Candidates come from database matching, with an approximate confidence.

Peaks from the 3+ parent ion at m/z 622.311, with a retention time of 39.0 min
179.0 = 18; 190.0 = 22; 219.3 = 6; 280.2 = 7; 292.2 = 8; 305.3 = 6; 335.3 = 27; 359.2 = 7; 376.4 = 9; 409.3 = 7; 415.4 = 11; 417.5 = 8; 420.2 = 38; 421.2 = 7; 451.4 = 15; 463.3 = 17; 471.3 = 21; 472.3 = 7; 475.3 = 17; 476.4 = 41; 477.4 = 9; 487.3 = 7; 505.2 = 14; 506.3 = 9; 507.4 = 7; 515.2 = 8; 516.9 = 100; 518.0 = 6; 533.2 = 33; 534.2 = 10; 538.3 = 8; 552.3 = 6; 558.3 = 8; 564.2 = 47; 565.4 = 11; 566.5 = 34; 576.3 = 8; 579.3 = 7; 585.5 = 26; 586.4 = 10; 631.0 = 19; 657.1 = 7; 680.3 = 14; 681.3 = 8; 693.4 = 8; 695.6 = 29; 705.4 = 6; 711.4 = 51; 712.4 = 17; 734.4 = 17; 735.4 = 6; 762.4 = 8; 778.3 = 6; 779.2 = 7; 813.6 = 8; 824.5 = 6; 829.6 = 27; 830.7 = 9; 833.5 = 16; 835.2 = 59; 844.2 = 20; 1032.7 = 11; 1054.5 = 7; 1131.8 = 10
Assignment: (itraq8)-AVTEGAQAVEEPSIC(cam) [highly likely]
PTMs: an iTRAQ 8-plex tag on the N-terminus and carbamidomethylation on C15 | Calculated monoisotopic mass: 1863.9191 Da | Bonds covered: 11 of 14 | Protein: NADH-ubiquinone oxidoreductase 75 kDa subunit, mitochondrial (Ndufs1, Q66HF1) | Residues: 713-727 | Precursor neutral mass: 1863.911 Da
Labelled peaks:
179.0 = 18 = y1; 190.0 = 22 = unassigned; 219.3 = 6 = unassigned; 280.2 = 7 = unassigned; 292.2 = 8 = y2; 305.3 = 6 = unassigned; 335.3 = 27 = unassigned; 359.2 = 7 = unassigned; 376.4 = 9 = b1; 409.3 = 7 = unassigned; 415.4 = 11 = unassigned; 417.5 = 8 = unassigned; 420.2 = 38 = unassigned; 421.2 = 7 = unassigned; 451.4 = 15 = unassigned; 463.3 = 17 = unassigned; 471.3 = 21 = unassigned; 472.3 = 7 = unassigned; 475.3 = 17 = b2; 476.4 = 41 = y4; 477.4 = 9 = y4 isotope; 487.3 = 7 = unassigned; 505.2 = 14 = unassigned; 506.3 = 9 = unassigned; 507.4 = 7 = unassigned; 515.2 = 8 = unassigned; 516.9 = 100 = b8^2; 518.0 = 6 = unassigned; 533.2 = 33 = unassigned; 534.2 = 10 = unassigned; 538.3 = 8 = unassigned; 552.3 = 6 = unassigned; 558.3 = 8 = unassigned; 564.2 = 47 = unassigned; 565.4 = 11 = unassigned; 566.5 = 34 = b9^2; 576.3 = 8 = b3; 579.3 = 7 = unassigned; 585.5 = 26 = unassigned; 586.4 = 10 = unassigned; 631.0 = 19 = b10^2; 657.1 = 7 = unassigned; 680.3 = 14 = unassigned; 681.3 = 8 = unassigned; 693.4 = 8 = unassigned; 695.6 = 29 = b11^2; 705.4 = 6 = b4; 711.4 = 51 = unassigned; 712.4 = 17 = unassigned; 734.4 = 17 = y6; 735.4 = 6 = y6 isotope; 762.4 = 8 = b5; 778.3 = 6 = unassigned; 779.2 = 7 = unassigned; 813.6 = 8 = unassigned; 824.5 = 6 = unassigned; 829.6 = 27 = unassigned; 830.7 = 9 = unassigned; 833.5 = 16 = b6 or y7; 835.2 = 59 = b14-18^2; 844.2 = 20 = b14^2; 1032.7 = 11 = b8 or y9; 1054.5 = 7 = unassigned; 1131.8 = 10 = b9

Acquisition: organism=Rattus rattus. Experimental condition: material: INS-1E insulinoma cells; strain: INS-1E. The peptides come from proteins digested with trypsin. Spectra were recorded on LTQ Orbitrap Velos using CID fragmentation. Fragments were measured at unit resolution, so match them within 0.5 m/z.